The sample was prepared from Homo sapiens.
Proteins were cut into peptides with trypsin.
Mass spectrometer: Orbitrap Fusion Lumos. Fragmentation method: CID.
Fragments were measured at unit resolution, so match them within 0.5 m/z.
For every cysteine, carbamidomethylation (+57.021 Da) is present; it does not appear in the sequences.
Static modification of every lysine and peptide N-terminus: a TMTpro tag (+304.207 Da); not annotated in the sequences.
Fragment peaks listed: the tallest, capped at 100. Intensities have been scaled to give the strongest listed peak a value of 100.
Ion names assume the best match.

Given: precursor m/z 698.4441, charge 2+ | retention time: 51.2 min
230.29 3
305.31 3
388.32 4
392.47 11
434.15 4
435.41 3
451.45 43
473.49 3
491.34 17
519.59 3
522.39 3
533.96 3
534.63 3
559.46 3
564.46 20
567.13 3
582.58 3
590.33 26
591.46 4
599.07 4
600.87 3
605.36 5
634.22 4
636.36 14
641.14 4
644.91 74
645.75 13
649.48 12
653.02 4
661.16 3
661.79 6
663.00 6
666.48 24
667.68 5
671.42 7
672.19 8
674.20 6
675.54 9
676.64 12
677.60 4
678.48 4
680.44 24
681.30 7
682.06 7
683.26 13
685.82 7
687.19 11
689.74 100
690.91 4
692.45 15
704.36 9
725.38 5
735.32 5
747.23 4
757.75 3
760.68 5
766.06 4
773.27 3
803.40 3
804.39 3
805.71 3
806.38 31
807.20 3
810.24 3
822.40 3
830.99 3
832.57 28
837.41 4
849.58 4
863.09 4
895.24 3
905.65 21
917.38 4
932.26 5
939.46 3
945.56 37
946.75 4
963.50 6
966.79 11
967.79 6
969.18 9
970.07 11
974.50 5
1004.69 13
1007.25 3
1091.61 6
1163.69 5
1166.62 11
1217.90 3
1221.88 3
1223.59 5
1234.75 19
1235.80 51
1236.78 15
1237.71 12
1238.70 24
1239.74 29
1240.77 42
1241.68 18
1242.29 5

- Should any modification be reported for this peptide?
  No modification to report.

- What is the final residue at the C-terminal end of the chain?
  K, that is, lysine.

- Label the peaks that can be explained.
  689.74,parent-H2O^2+
451.45,y1
945.56,b6
806.38,y4
832.57,b5
590.33,b3
905.65,y5
564.46,y2
491.34,b2
692.45,y3
1004.69,y6
392.47,b1
675.54,y3-NH3
704.36,b4
946.75,b6 iso1
591.46,b3 iso1
807.20,y4 iso1

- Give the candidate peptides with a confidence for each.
  SVVNQLK [very high, 99%]

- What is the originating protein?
  Centrosome-associated protein 350 (CEP350, Q5VT06), residues 2066 to 2072.

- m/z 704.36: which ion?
  The signal at m/z 704.36 is annotated b4: the first 4 residues (SVVN), charge 1+.

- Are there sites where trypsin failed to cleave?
  No, none.